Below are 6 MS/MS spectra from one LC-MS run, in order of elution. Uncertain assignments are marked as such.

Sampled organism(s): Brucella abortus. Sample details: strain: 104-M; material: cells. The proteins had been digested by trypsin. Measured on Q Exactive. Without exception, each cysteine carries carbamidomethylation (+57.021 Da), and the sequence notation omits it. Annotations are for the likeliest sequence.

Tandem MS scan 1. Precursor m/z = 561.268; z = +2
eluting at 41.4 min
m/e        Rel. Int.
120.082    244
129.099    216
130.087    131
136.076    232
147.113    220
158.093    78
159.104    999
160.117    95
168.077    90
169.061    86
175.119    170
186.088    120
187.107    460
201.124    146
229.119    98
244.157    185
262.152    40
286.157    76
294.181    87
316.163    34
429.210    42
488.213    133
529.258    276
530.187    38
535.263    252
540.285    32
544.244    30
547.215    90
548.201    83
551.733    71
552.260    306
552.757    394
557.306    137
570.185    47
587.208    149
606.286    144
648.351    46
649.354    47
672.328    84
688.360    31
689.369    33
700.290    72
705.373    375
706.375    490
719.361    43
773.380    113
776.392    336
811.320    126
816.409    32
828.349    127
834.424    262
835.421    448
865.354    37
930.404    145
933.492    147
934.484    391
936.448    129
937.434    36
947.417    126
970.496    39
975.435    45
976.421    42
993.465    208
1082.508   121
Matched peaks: 147.11 y1 +K, 294.18 y2 +F, 672.33 y5 +D(na)IQ, 773.38 y6 +T, 936.45 y7 +Y, 993.47 y8 +G, 186.09 b2 +QG, 587.21 b5 +YTD(na), 700.29 b6 +I, 828.35 b7 +Q, 130.09 y1-NH3, 168.08 b2-H2O, 169.06 b2-NH3, 570.19 b5-NH3, 811.32 b7-NH3, 158.09 a2, 552.26 precursor-H2O++, 552.76 precursor-NH3++, 120.08 immonium F, 136.08 immonium Y
Candidate: QGYTDIQFK + a sodium ion in place of a proton (+21.982 Da) (site open)
Conf.: fairly high

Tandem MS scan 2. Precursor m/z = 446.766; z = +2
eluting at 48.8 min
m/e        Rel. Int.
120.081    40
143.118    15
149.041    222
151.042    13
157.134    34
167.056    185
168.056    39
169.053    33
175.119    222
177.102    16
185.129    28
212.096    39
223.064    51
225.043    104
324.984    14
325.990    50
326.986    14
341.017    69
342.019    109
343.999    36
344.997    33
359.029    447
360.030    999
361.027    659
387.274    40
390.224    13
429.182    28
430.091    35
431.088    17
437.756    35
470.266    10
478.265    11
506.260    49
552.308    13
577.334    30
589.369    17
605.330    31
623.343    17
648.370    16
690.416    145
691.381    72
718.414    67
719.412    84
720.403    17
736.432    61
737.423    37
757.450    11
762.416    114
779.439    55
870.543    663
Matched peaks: 175.12 y1 +R, 387.27 y3 +VL, 779.44 y7, 390.22 y7++, 185.13 b2 +IA, 506.26 b5 +GLE(na), 605.33 b6 +V, 718.41 b7 +L, 691.38 y6-NH3, 762.42 y7-NH3, 157.13 a2, 478.27 a5, 577.33 a6, 690.42 a7, 437.76 precursor-H2O++
Candidate: IAGLEVLR with a sodium ion in place of a proton (+21.982 Da); the site is not settled
Conf.: low

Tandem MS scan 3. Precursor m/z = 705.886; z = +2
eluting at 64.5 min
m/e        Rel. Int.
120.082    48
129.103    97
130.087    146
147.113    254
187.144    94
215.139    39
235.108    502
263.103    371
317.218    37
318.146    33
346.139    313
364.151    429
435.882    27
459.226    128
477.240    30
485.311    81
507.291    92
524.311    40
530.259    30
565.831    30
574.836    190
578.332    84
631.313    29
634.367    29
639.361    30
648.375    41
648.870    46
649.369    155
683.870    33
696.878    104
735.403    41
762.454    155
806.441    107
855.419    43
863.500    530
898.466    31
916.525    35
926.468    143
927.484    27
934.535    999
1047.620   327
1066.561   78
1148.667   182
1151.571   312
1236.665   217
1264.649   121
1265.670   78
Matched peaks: none
Candidate: unidentified

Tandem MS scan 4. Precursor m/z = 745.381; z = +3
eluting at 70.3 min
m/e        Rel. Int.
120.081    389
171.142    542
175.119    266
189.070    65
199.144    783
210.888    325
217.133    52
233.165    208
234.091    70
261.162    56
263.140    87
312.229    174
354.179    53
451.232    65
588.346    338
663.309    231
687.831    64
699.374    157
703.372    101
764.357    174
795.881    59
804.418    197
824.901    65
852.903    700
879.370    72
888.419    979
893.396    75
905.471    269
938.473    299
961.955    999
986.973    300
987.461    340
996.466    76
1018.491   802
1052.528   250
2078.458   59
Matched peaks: none
Candidate: not identified

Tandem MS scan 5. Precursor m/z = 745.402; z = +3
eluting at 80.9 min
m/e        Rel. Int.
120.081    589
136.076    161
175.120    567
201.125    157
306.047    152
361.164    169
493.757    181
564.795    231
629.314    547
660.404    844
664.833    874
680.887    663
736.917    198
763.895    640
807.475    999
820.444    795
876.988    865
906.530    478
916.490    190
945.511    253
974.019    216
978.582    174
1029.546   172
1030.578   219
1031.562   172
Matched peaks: 175.12 y1 +R, 660.40 y6, 807.48 y7 +F, 906.53 y8 +V, 564.80 y10++ +E(na)A, 763.90 y16++, 820.44 y17++ +L, 876.99 y18++ +L, 945.51 y19++ +H, 1030.58 y21++ +IG, 629.31 b14++, 664.83 b15++ +A, 974.02 b21++, 201.13 int. SI, 120.08 immonium F
Candidate: SSIGHLLGAAGAAEAVFSTLAIR + a sodium ion in place of a proton (+21.982 Da) (site open)
Conf.: fairly high

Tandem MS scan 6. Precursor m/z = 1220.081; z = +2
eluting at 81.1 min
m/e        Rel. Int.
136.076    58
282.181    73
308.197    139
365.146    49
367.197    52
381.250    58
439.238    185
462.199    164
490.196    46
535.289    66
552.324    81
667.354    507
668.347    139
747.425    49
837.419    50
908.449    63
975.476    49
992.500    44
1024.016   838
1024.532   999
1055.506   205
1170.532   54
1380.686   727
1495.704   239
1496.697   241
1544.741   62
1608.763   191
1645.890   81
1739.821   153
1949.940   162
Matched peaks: 837.42 y6, 908.45 y7 +A, 1055.51 y8 +F, 1170.53 y9 +D, 1380.69 y11 +PI, 1495.70 y12 +D, 1608.76 y13 +I, 1739.82 y14 +M, 1949.94 y16 +PL, 975.48 y16++, 1024.02 y17++ +P, 490.20 b5, 462.20 a5, 308.20 int. PPL, 439.24 int. PPLM, 552.32 int. PPLMI, 667.35 int. PPLMID, 136.08 immonium Y, 1496.70 y12 13C
Candidate: N(deam)GGYPPLMIDPIDFAQMFQQR
Conf.: fairly high
Bond coverage: 10 of 20
Order taken from the database: N1-Y4, P6-L7, P11-I12, Q16-R21